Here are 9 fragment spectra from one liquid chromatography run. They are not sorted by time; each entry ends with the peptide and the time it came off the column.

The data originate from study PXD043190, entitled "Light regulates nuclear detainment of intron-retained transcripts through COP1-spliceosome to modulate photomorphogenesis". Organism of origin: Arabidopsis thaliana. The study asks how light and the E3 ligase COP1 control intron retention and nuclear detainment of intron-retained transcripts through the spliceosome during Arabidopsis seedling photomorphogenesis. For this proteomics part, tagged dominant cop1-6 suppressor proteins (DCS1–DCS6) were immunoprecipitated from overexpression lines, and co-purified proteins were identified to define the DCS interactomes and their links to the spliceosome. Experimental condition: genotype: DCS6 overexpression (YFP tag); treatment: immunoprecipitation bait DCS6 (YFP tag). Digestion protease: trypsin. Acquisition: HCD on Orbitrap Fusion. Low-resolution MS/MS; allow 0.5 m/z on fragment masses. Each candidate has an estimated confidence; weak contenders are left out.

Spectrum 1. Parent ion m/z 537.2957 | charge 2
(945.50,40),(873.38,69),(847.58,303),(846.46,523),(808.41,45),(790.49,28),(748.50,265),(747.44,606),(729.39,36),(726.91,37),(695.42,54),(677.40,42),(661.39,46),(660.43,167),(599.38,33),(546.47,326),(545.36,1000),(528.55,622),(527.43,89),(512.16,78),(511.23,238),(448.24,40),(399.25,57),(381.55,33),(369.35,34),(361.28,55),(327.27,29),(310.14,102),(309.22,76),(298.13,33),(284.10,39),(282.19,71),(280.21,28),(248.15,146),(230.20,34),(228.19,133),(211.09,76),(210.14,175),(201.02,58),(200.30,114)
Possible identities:
#1 QVVSDPSLTK 0.99
Annotated peaks: 248.15 y2 | 361.28 y3 | 448.24 y4 | 545.36 y5 | 660.43 y6 | 747.44 y7 | 846.46 y8 | 945.50 y9 | 228.19 b2 | 327.27 b3 | 230.20 y2-H2O | 527.43 y5-H2O | 729.39 y7-H2O | 210.14 b2-H2O | 309.22 b3-H2O | 310.14 b3-NH3 | 511.23 b5-H2O | 695.42 b7-H2O | 808.41 b8-H2O | 200.30 a2 | 528.55 p-H2O++ | 512.16 b5-H2O M+1 | 546.47 y5 M+1 | 661.39 y6 M+1 | 748.50 y7 M+1 | 847.58 y8 M+1
RT: 32.4 min

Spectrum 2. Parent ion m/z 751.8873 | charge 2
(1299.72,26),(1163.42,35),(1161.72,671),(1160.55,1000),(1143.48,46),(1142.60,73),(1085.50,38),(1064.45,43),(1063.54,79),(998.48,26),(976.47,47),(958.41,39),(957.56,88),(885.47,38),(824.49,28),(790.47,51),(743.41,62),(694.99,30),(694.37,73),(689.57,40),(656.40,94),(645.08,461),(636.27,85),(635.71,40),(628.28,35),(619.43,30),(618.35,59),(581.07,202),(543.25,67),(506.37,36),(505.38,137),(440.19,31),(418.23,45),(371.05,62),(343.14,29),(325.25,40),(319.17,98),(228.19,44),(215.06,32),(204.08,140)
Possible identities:
#1 DVKPSGETAISVDGK 0.99
Annotated peaks: 204.08 y2 | 319.17 y3 | 418.23 y4 | 505.38 y5 | 618.35 y6 | 790.47 y8 | 976.47 y10 | 1063.54 y11 | 1160.55 y12 | 581.07 y12++ | 645.08 y13++ | 694.37 y14++ | 215.06 b2 | 343.14 b3 | 440.19 b4 | 885.47 b9 | 998.48 b10 | 1085.50 b11 | 543.25 b11++ | 1299.72 b13 | 1142.60 y12-H2O | 325.25 b3-H2O | 636.27 y13-H2O++ or y13-NH3++ | 506.37 y5 M+1 | 619.43 y6 M+1 | 1064.45 y11 M+1 | 1161.72 y12 M+1
RT: 35.7 min

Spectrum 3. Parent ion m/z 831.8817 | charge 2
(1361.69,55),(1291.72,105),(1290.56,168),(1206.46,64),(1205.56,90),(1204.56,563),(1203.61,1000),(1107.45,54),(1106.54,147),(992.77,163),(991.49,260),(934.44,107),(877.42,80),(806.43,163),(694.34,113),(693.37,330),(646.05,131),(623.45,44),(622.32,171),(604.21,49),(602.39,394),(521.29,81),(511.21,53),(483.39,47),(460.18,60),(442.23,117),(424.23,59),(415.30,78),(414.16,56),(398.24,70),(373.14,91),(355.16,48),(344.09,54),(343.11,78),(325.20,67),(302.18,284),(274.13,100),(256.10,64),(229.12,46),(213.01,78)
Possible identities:
#1 SVDASPDGGAIATGSSDR 0.99
Annotated peaks: 521.29 y5 | 622.32 y6 | 693.37 y7 | 806.43 y8 | 877.42 y9 | 934.44 y10 | 991.49 y11 | 1106.54 y12 | 1203.61 y13 | 602.39 y13++ | 1290.56 y14 | 646.05 y14++ | 1361.69 y15 | 302.18 b3 | 373.14 b4 | 460.18 b5 | 604.21 y6-H2O | 355.16 b4-H2O | 442.23 b5-H2O | 274.13 a3 | 623.45 y6 M+1 | 694.34 y7 M+1 | 1107.45 y12 M+1 | 1204.56 y13 M+1 | 1291.72 y14 M+1
RT: 32.9 min

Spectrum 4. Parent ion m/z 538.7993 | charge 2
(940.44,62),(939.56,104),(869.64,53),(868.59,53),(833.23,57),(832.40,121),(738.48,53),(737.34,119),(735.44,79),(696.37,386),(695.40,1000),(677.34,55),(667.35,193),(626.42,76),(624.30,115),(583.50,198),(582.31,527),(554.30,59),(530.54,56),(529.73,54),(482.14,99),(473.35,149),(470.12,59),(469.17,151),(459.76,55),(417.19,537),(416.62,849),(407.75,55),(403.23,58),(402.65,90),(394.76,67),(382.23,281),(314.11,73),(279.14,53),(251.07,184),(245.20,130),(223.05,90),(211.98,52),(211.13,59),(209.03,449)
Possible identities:
#1 HAMEIIHLL 0.99
Annotated peaks: 245.20 y2 | 382.23 y3 | 737.34 y6 | 868.59 y7 | 939.56 y8 | 209.03 b2 | 469.17 b4 | 582.31 b5 | 695.40 b6 | 832.40 b7 | 416.62 b7++ | 473.35 b8++ | 677.34 b6-H2O | 554.30 a5 | 667.35 a6 | 470.12 b4 M+1 | 583.50 b5 M+1 | 696.37 b6 M+1 | 738.48 y6 M+1 | 833.23 b7 M+1 | 940.44 y8 M+1
RT: 61.3 min

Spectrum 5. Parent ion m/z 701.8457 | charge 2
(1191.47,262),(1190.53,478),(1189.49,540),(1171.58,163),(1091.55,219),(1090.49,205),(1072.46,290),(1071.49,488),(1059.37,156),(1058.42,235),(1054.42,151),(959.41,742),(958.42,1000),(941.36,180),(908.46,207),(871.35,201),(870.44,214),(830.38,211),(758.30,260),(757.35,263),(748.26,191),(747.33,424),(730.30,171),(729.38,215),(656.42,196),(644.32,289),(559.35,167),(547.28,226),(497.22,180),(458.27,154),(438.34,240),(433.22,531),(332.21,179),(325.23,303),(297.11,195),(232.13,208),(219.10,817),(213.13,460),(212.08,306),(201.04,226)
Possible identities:
#1 ISNPYGDPNILAE 0.99
Annotated peaks: 219.10 y2 | 332.21 y3 | 559.35 y5 | 656.42 y6 | 747.33 b7 | 958.42 b9 | 1071.49 b10 | 297.11 b3-H2O | 729.38 b7-H2O | 941.36 b9-NH3 | 1054.42 b10-NH3 | 547.28 a5 | 201.04 b2 or y2-H2O | 748.26 b7 M+1 | 959.41 b9 M+1 | 1072.46 b10 M+1
RT: 61.7 min

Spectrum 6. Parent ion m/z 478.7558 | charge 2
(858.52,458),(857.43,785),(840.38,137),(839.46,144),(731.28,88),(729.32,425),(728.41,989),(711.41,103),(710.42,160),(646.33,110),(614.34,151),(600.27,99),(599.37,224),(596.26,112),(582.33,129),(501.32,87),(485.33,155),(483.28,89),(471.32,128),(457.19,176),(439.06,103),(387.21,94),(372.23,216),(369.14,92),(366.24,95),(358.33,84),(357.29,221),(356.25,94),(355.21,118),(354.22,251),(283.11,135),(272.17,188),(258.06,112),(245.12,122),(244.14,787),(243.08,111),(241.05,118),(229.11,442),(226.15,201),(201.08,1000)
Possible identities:
#1 VEEQNLPK 0.99
Annotated peaks: 244.14 y2 | 357.29 y3 | 471.32 y4 | 599.37 y5 | 728.41 y6 | 857.43 y7 | 229.11 b2 | 226.15 y2-H2O | 710.42 y6-H2O | 839.46 y7-H2O | 201.08 a2 | 582.33 y5-NH3 or b5-H2O | 729.32 y6 M+1 | 858.52 y7 M+1
RT: 26.3 min

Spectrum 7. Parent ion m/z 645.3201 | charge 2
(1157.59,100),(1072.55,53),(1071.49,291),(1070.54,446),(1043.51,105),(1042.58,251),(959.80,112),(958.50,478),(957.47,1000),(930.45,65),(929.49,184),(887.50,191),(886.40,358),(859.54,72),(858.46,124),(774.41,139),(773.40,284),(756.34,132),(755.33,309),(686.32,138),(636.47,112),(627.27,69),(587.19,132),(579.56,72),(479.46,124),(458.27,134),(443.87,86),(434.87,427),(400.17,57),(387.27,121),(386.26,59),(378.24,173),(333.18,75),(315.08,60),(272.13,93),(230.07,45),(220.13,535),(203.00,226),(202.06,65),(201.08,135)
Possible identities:
#1 RDADEVSLALSN 0.99
Annotated peaks: 220.13 y2 | 333.18 y3 | 272.13 b2 | 458.27 b4 | 587.19 b5 | 686.32 b6 | 773.40 b7 | 886.40 b8 | 443.87 b8++ | 957.47 b9 | 479.46 b9++ | 1070.54 b10 | 1157.59 b11 | 203.00 y2-NH3 | 386.26 y4-H2O | 755.33 b7-H2O | 434.87 b8-H2O++ | 858.46 a8 | 1042.58 a10 | 387.27 y4-NH3 or b7++ | 929.49 y9-H2O or a9 | 636.47 p-H2O++ | 774.41 b7 M+1 | 887.50 b8 M+1 | 958.50 b9 M+1 | 1071.49 b10 M+1
RT: 46.3 min

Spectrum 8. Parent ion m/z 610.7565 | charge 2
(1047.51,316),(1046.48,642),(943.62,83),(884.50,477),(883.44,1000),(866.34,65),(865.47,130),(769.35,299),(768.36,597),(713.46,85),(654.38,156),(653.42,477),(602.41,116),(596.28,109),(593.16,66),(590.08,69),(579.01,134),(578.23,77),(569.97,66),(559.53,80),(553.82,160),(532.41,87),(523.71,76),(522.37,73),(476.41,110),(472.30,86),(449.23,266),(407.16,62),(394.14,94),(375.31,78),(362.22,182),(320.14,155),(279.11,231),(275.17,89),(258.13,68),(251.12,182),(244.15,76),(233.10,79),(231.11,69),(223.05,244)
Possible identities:
#1 SSYDDGFSSQK 0.99
Annotated peaks: 275.17 y2 | 362.22 y3 | 449.23 y4 | 596.28 y5 | 653.42 y6 | 768.36 y7 | 883.44 y8 | 1046.48 y9 | 523.71 y9++ | 258.13 y2-NH3 | 578.23 y5-H2O | 865.47 y8-H2O | 320.14 b3-H2O | 654.38 y6 M+1 | 769.35 y7 M+1 | 884.50 y8 M+1 | 1047.51 y9 M+1
RT: 30.4 min

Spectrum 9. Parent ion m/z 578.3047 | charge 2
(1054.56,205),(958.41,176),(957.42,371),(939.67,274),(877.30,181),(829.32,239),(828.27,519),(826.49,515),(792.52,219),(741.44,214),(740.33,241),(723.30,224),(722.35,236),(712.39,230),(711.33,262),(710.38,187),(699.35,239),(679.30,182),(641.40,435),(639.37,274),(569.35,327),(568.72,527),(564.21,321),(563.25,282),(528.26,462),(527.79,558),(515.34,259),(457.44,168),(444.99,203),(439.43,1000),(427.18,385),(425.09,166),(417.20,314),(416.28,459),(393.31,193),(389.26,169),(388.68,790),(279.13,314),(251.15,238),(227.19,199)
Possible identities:
#1 TPEEALVHIF 0.99
Annotated peaks: 279.13 y2 | 416.28 y3 | 515.34 y4 | 699.35 y6 | 828.27 y7 | 957.42 y8 | 1054.56 y9 | 527.79 y9++ | 528.26 b5 | 641.40 b6 | 740.33 b7 | 877.30 b8 | 439.43 b8++ | 722.35 b7-H2O | 569.35 p-H2O++ | 829.32 y7 M+1 | 958.41 y8 M+1
RT: 67.6 min